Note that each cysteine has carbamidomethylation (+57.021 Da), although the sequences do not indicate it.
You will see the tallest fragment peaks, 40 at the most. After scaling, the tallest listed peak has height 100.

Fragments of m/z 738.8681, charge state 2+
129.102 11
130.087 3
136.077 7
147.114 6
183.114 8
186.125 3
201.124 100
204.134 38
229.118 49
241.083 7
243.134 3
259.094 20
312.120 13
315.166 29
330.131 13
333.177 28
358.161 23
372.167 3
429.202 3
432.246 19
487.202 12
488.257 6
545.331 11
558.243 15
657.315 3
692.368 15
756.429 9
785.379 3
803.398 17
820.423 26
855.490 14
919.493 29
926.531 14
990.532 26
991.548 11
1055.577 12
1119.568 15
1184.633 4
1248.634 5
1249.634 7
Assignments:
  147.114 y1 +K
  204.134 y2 +G
  333.177 y3 +E
  432.246 y4 +V
  545.331 y5 +L
  692.368 y6 +M[Oxidation]
  820.423 y7 +Q
  919.493 y8 +V
  990.532 y9 +A
  1119.568 y10 +E
  1248.634 y11 +E
  229.118 b2 +DL
  358.161 b3 +E
  487.202 b4 +E
  558.243 b5 +A
  657.315 b6 +V
  785.379 b7 +Q
  129.102 y1-H2O
  130.087 y1-NH3
  186.125 y2-H2O
  315.166 y3-H2O
  756.429 y7-CH4SO
  803.398 y7-NH3
  855.490 y8-CH4SO
  926.531 y9-CH4SO
  1055.577 y10-CH4SO
  201.124 a2
  241.083 EE-H2O internal
  243.134 LE internal
  259.094 EE internal
  312.120 EEA-H2O internal
  330.131 EEA internal
  429.202 EEAV internal
  488.257 VQM[Oxidation]L internal
  1249.634 y11 iso1
Possible peptides: {"DLEEAVQM[Oxidation]LVEGK": 0.99}
Modifications: oxidation on M8
Formula: C62H105N15O24S
Calculated monoisotopic mass: 1475.7178 Da
Precursor mass error: +2.6 ppm
Intensity explained: 95%
Cleavages seen: 11 of 12
Neutral mass: 1475.722 Da

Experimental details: The origin of the sample is Homo sapiens. Fragmented using HCD.